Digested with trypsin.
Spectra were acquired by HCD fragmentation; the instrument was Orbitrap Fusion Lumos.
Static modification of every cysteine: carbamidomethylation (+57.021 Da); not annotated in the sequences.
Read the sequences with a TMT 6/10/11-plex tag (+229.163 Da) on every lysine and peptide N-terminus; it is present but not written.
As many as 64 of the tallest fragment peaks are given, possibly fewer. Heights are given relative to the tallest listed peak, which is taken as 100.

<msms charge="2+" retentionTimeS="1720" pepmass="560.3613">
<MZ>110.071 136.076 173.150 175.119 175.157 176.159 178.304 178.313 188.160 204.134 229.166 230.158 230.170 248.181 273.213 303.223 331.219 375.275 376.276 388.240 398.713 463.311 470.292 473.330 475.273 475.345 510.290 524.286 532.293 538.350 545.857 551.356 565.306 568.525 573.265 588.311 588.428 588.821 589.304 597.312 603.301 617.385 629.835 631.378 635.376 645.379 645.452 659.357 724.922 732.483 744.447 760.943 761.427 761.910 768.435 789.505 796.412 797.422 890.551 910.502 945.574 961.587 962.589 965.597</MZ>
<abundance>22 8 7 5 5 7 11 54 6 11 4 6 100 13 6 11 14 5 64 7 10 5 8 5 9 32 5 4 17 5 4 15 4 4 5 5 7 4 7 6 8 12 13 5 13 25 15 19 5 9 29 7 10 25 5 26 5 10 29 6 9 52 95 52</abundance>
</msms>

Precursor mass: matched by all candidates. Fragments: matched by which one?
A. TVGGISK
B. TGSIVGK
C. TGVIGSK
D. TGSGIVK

D (TGSGIVK). Count the b and y ions that match: 5 for A, 8 for B, 7 for C and 12 for D.

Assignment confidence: high
Ion assignments: 230.170 tag ion, 376.276 y(1), 475.345 y(2), 744.447 b(6), 789.505 y(6), 645.379 b(5), 532.293 b(4), 645.452 y(4), 551.356 prec-18^2+, 331.219 b(1), 617.385 a(5), 303.223 a(1), 732.483 y(5), 475.273 b(3), 388.240 b(2), 588.428 y(3)